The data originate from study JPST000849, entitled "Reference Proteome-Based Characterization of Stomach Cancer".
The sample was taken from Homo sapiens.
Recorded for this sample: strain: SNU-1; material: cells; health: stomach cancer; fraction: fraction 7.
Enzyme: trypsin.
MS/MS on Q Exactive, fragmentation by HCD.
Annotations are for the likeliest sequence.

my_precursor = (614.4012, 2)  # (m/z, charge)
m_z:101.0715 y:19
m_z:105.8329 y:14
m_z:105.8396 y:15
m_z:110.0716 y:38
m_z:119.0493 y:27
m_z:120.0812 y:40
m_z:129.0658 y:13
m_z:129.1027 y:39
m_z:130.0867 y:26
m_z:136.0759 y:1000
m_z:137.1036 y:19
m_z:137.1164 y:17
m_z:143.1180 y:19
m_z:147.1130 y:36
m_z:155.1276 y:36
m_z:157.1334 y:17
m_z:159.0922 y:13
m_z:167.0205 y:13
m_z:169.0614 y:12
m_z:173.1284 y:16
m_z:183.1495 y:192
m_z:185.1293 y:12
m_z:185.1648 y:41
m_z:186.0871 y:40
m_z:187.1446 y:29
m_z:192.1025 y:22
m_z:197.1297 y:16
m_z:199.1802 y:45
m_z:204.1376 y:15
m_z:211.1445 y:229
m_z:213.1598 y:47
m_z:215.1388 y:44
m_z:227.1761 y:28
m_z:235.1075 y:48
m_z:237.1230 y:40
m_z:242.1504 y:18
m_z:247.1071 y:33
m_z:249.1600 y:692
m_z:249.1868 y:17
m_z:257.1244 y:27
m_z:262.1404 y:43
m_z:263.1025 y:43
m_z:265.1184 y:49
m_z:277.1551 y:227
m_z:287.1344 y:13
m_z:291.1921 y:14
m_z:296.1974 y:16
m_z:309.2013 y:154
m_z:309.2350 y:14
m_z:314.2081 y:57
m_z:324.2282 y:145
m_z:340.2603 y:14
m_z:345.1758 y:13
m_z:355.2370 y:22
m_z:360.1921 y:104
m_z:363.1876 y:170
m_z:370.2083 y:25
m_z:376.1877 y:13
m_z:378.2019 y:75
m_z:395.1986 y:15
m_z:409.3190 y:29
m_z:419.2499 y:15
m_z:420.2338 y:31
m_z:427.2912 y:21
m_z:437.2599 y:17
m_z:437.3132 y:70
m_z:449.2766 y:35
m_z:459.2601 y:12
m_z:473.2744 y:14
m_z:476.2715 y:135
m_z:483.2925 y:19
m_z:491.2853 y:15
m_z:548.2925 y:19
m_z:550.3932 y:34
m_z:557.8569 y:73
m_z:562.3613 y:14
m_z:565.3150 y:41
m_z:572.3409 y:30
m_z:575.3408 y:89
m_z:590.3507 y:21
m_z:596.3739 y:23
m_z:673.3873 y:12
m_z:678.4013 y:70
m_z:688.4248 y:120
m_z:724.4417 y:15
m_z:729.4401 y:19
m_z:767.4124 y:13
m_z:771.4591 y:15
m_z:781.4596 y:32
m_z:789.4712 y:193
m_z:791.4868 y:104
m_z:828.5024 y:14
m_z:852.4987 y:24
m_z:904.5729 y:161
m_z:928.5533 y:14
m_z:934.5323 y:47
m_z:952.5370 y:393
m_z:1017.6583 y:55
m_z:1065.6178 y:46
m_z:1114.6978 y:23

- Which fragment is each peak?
  imm. Q (101.0715), y1-18 (137.1164), y1 (155.1276), a2 (183.1495), b2 (211.1445), y3-18 (291.1921), y3 (309.2013), b3 (324.2282), internal ILL (340.2603), internal LIQ (355.2370), internal IQQ (370.2083), a4 (409.3190), y4-18 (419.2499), y4-17 (420.2338), y4 (437.2599), b4 (437.3132), internal LIQQ (483.2925), y5-17 (548.2925), b5 (550.3932), y10^2 (557.8569), y5 (565.3150), y6 (678.4013), y7 (791.4868), y8 (904.5729), y9 (1017.6583), y10 (1114.6978)

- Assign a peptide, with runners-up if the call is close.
  IPILLIQQPGK[Label:13C(6)15N(2)] (prob. 99%)

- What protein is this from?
  Ribonucleases P/MRP protein subunit POP1 (POP1, Q99575), residues 595 to 605.

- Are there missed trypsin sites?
  No missed cleavages.

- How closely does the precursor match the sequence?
  Referenced to the computed m/z of 614.3994, the error is +3.0 ppm.

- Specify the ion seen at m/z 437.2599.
  m/z 437.2599: y4, the last 4 residues (QPGK), charge 1+.